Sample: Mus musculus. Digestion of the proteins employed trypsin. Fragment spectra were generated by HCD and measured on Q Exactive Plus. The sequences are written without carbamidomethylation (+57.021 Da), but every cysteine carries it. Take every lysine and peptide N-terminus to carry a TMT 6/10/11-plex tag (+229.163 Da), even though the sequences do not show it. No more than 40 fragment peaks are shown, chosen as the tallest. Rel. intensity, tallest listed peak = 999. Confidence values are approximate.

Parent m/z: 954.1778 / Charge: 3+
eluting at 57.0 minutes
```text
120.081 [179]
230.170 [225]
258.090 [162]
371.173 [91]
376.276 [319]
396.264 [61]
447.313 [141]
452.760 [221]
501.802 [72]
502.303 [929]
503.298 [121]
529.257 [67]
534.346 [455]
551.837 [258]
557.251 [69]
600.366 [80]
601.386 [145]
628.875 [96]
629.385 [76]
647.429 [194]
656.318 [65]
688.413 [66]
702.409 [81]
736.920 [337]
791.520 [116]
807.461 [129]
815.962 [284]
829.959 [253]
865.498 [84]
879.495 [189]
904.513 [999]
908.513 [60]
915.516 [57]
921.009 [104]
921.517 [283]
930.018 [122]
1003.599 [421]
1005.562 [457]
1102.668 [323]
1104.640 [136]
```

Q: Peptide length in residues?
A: Residue count: 19.

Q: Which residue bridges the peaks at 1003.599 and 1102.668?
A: The distance between the peaks is 99.069, which fits the residue mass of valine (V), 99.068.

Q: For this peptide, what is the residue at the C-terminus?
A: Lysine, written K.

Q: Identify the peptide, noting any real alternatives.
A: {"GKFPDVPGFS(+79.97)WVTPCISAK": "99%"}

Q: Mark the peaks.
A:
mz,ion
376.276,y_1+
447.313,y_2+
534.346,y_3+
647.429,y_4+
807.461,y_5+
904.513,y_6+
452.760,y_6++
1005.562,y_7+
1104.640,y_8+
791.520,b_3+
396.264,b_3++
1003.599,b_5+
502.303,b_5++
1102.668,b_6+
551.837,b_6++
600.366,b_7++
628.875,b_8++
702.409,b_9++
736.920,b_10-H3PO4++
829.959,b_11-H3PO4++
879.495,b_12-H3PO4++
930.018,b_13-H3PO4++
921.517,precursor-H3PO4+++
258.090,internal PC
371.173,internal PCI
120.081,imm. F
230.170,cleaved tag

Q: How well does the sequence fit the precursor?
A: With a calculated m/z of 954.1740, the error comes to +3.9 ppm.

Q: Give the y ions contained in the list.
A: y1, y2, y3, y4, y5, y6, y7 and y8.

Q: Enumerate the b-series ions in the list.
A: b3, b5, b6, b7, b8 and b9.

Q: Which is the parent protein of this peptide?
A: Arginase-1 (Arg1, Q61176), residues 154 to 172.